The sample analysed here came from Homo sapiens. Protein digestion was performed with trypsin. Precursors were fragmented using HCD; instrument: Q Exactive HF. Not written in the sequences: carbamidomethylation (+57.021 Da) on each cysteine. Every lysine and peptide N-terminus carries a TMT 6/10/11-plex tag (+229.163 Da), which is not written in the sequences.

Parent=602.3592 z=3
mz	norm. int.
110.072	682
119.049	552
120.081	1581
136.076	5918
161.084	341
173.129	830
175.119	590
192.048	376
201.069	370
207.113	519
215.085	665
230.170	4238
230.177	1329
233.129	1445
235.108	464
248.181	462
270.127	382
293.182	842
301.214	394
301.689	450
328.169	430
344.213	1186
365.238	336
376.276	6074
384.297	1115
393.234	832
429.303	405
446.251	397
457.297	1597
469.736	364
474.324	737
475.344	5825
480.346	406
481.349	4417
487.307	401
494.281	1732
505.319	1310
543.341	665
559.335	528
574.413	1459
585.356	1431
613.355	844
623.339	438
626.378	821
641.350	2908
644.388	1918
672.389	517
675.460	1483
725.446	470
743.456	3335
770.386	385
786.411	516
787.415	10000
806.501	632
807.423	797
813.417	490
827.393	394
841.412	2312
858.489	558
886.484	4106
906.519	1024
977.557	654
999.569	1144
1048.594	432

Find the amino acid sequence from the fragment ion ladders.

The precursor ion (m/z 602.3592, charge 3+) has a neutral mass of 1804.056 Da.

Here is the y series, read from the C-terminus and starting from water plus a proton (19.018):
y1 376.276: +357.258 = K(+229.16)
y2 475.344: +99.068 = V
y3 574.413: +99.069 = V
y4 675.460: +101.047 = T
y5 806.501: +131.041 = M
Step from the last y ion to MH+: 998.56 = an open gap

Starting from a proton (1.007), the b series reads from the N-terminus:
b1 344.213: +343.206 = N with the terminal +229.16
b2 457.297: +113.084 = L/I
b3 585.356: +128.059 = Q
b4 672.389: +87.033 = S
b5 787.415: +115.026 = D
b6 886.484: +99.069 = V
b7 999.569: +113.085 = L/I

Sequence matched: NLQSDVLMTVVK (theoretical mass 1804.053 Da). Telling L from I takes more than these masses.

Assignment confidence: 0.99
Peak labels:
787.415,b5
376.276,y1
475.344,y2
230.170,tag ion
886.484,b6
457.297,b2
675.460,y4
574.413,y3
585.356,b3
344.213,b1
999.569,b7
806.501,y5
858.489,a6
672.389,b4
429.303,a2
770.386,b5-NH3